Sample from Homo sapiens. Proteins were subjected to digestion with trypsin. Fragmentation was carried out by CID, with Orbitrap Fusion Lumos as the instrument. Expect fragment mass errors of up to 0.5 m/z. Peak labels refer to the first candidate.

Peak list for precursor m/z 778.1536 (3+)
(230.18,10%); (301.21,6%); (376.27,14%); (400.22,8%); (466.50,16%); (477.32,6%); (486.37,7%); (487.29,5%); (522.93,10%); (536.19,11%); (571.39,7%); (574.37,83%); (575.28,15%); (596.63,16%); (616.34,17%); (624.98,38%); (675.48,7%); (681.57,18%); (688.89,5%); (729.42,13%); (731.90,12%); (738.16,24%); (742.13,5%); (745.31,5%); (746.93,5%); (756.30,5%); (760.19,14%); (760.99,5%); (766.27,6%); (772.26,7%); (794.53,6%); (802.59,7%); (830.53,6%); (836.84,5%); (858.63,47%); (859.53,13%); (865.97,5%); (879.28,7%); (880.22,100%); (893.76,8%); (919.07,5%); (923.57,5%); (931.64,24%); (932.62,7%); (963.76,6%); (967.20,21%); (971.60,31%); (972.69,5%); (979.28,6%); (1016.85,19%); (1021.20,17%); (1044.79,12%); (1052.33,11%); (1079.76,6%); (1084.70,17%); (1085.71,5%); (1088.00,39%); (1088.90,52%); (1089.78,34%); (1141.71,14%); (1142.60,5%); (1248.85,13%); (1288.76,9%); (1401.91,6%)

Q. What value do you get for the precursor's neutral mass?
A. (m/z − 1.00728) × 3 = 2331.439 Da.

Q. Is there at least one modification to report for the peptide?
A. Yes. Present: a TMT 6/10/11-plex tag on the N-terminus, a TMT 6/10/11-plex tag on K12 and a TMT 6/10/11-plex tag on K15.

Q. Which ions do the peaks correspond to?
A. y1 +K(tmt) at 376.27; y2 +T at 477.32; y3 +P at 574.37; y4 +K(tmt) at 931.64; y4++ at 466.50; y5 +I at 1044.79; y5++ at 522.93; y6++ +F at 596.63; y7 +G at 1248.85; y7++ at 624.98; y8++ +L at 681.57; y9++ +L at 738.16; y10++ +E at 802.59; y12++ +EL at 923.57; y13++ +S at 967.20; y14++ +V at 1016.85; b1 +(tmt)-A at 301.21; b2 +V at 400.22; b4 +SE at 616.34; b5 +L at 729.42; b6 +E at 858.63; b7 +L at 971.60; b8 +L at 1084.70; b9 +G at 1141.71; b9++ at 571.39; b10 +F at 1288.76; b11 +I at 1401.91; b12++ +K(tmt) at 880.22; b14++ +PT at 979.28; a6 at 830.53; parent-H2O+++ at 772.26; y3 M+1 at 575.28; b6 M+1 at 859.53; y4 M+1 at 932.62; b7 M+1 at 972.69; b8 M+1 at 1085.71; b9 M+1 at 1142.60

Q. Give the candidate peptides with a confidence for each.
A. (tmt)-AVSELELLGFIK(tmt)PTK(tmt), near certain, 99%

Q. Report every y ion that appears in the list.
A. y1, y2, y3, y4, y5, y6, y7, y8, y9, y10, y12, y13 and y14.